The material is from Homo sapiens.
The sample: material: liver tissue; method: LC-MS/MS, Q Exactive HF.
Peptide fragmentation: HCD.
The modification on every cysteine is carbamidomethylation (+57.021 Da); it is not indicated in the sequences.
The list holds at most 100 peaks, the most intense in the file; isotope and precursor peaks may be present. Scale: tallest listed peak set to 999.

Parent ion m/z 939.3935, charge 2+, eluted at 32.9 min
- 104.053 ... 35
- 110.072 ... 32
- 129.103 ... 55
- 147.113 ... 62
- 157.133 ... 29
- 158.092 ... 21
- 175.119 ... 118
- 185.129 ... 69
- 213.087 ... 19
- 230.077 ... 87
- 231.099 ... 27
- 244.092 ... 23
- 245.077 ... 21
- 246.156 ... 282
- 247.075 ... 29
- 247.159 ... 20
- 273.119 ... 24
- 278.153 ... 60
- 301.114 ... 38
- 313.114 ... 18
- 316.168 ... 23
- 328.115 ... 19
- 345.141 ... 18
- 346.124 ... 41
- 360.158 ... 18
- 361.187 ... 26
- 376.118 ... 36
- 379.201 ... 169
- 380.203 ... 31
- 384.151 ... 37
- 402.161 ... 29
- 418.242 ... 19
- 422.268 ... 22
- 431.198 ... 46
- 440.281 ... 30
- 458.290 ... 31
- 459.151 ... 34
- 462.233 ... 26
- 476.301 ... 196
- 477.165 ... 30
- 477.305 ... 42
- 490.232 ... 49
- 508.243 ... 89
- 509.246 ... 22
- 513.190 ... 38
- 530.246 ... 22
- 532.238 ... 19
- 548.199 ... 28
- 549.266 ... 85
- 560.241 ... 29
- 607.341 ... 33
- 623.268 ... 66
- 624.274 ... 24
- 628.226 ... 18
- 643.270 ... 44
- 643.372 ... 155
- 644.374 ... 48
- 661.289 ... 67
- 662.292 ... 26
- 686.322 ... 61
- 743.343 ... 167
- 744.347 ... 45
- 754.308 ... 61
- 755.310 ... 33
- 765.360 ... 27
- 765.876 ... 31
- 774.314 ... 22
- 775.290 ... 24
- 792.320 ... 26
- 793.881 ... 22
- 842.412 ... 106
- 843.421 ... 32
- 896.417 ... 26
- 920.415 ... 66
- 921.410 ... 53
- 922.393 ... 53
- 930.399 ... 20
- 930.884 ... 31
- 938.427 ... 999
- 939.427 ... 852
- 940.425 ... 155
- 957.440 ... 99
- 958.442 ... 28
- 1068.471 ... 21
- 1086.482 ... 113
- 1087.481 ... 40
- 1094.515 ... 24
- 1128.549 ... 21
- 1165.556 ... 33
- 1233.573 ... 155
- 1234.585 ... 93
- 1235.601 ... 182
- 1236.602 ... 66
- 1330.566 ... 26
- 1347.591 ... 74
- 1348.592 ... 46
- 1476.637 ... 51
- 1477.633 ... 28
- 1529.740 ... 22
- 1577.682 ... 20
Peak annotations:
y1 175.12
y2 246.16
y3 361.19
y4 462.23
y5 549.27
y6 686.32
y7 743.34
y8 842.41
y9 957.44
y10 1086.48
y12 1347.59
y13 1476.64
y14 1577.68
b3 230.08
b4 301.11
b5 402.16
b8 792.32
y1-NH3 158.09
y5-NH3 532.24
y10-H2O 1068.47
y12-NH3 1330.57
b5-H2O 384.15
b6-H2O 513.19
b7-NH3 628.23
b8-H2O 774.31
b8-NH3 775.29
a4 273.12
p-H2O(2+) 930.40
p-NH3(2+) 930.88
int(TE-H2O) 213.09
int(TE) 231.10
int(EN) 244.09
int(ED) 245.08
int(TEN) 345.14
immonium H 110.07
y2 M+1 247.16
y7 M+1 744.35
y8 M+1 843.42
y9 M+1 958.44
y10 M+1 1087.48
y12 M+1 1348.59
y13 M+1 1477.63
Best hit: GGDATENFEDVGHSTDAR
Reliability: high
Alternative assignments: -
Modified residues: none | Formula: C75H112N24O33 | Matched intensity: 30% | Bond coverage: 14 of 17 | Protein: Cytochrome b5 (CYB5A, P00167) | Observed mass: 1876.772 Da | Order not shown by the fragments: G1-D3, N7-F8